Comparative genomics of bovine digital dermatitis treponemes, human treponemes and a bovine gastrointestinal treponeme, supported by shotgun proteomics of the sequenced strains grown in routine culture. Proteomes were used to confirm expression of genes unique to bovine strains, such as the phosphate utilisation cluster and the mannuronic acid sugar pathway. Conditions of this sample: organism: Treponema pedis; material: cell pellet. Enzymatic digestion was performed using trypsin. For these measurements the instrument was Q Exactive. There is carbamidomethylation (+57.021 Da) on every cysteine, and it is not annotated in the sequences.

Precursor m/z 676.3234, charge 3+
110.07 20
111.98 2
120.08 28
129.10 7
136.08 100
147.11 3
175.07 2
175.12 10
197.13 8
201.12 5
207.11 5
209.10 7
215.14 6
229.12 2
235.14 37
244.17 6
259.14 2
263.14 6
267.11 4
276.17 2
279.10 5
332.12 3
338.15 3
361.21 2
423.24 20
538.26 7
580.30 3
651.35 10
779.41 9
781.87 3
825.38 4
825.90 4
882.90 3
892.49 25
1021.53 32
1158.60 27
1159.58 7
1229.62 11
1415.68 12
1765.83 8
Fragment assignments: {"175.12": "y1", "276.17": "y2", "423.24": "y3", "538.26": "y4", "651.35": "y5", "779.41": "y6", "892.49": "y7", "1021.53": "y8", "1158.60": "y9", "1229.62": "y10", "1415.68": "y12", "781.87": "y13 2+", "825.38": "y14 2+", "882.90": "y15 2+", "263.14": "b2", "259.14": "y2-NH3", "235.14": "a2", "201.12": "int(ID-CO)", "209.10": "int(AH)", "229.12": "int(ID)", "267.11": "int(HE)", "279.10": "int(YD)", "338.15": "int(EAH)", "110.07": "H immonium", "120.08": "F immonium", "136.08": "Y immonium"}
Leading candidate: VYDSFGEAHELQIDFTR
How sure: 0.99
Modified residues: none | Chemical formula: C91H131N23O30 | Precursor mass error: +2.5 ppm | Share of listed intensity explained: 85% | Bonds covered: 14 of 16 | Measured neutral mass: 2025.948 Da